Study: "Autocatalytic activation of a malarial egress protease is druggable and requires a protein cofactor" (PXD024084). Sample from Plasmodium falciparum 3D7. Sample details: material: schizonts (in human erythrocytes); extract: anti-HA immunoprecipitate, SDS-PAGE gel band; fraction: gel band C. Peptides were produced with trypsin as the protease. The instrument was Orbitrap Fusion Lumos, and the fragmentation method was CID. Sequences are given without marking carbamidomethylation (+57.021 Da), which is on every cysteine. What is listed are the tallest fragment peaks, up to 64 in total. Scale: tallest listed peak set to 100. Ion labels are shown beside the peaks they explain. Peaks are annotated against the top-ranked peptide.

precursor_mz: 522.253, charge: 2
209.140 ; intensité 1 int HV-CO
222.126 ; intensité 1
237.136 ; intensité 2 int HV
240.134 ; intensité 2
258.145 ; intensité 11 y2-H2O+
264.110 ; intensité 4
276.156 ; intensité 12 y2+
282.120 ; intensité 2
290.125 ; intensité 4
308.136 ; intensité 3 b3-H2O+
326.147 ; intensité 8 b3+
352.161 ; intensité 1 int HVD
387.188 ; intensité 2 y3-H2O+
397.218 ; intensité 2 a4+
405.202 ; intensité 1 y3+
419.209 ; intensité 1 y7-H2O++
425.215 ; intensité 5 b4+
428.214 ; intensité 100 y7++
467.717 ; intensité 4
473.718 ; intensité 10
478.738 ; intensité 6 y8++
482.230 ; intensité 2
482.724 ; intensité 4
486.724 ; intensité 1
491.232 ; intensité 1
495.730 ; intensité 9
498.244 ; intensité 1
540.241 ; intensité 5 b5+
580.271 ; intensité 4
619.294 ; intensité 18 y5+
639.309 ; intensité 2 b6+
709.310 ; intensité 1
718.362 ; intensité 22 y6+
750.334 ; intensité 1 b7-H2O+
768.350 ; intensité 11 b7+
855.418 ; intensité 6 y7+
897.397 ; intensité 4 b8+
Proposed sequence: STHVDVEEK, probability 99%
Modifications: none | Molecular formula: C43H70N12O18 | Explained intensity: 81% | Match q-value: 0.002 | Protein: Karyopherin beta (PF3D7_0524000, Q8I3M5) | Position in protein: 71-79 | Species: Plasmodium falciparum | Residues the ladder does not order: none